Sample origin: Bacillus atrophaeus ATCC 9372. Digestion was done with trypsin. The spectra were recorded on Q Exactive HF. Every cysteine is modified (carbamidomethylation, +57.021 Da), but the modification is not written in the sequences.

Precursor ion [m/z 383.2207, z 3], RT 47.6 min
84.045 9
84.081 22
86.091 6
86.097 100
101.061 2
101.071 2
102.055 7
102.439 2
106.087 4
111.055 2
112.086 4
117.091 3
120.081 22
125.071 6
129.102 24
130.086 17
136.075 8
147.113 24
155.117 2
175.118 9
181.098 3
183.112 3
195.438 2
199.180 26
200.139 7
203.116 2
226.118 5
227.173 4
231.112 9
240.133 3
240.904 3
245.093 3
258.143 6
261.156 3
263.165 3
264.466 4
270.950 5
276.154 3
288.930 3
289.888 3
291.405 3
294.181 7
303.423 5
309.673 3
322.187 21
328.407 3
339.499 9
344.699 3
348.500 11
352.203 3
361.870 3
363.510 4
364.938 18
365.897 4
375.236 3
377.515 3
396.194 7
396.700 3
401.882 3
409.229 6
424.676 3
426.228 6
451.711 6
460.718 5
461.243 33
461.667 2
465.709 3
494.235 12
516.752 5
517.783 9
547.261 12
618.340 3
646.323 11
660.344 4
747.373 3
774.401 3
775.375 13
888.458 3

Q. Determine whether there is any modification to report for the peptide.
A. Nope.

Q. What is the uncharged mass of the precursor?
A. (m/z − 1.00728) × 3 = 1146.640 Da.

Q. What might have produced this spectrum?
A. LIFGRGEVEK, 0.99

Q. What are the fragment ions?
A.
imm E-H2O: 84.045
imm K-NH3: 84.081
imm L/I: 86.097
imm E: 102.055
imm R-NH3: 112.086
imm F: 120.081
y1-H2O: 129.102
y1-NH3: 130.086
y1: 147.113
a2: 199.180
b2: 227.173
y2-H2O: 258.143
IF internal: 261.156
y2: 276.154
b5(2+): 294.181
y8(2+): 461.243
y9(2+): 517.783
y7: 774.401

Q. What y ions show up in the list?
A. y1, y2, y7, y8 and y9.

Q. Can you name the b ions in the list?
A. b2 and b5.